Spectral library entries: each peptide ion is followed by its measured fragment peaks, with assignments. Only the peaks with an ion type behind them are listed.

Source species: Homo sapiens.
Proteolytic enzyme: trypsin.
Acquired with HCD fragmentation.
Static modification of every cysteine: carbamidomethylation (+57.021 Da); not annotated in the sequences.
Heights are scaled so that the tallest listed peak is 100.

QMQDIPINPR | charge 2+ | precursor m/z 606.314
175.119 12 y1+
232.112 12 a2+
242.097 14 b2-H2O+
243.080 7 b2-NH3+
244.094 15 internal QD
260.107 9 b2+
272.172 14 y2+
325.186 4 internal PIN
357.177 3 internal QDI
369.188 6 y3-NH3+
371.139 18 b3-NH3+
485.181 13 b4-H2O+
486.168 25 b4-NH3+
499.300 3 y4+
596.353 100 y5+
598.269 4 b5-H2O+
709.436 29 y6+
824.465 19 y7+
952.523 23 y8+
1083.558 3 y9+
Chance of being right: 0.99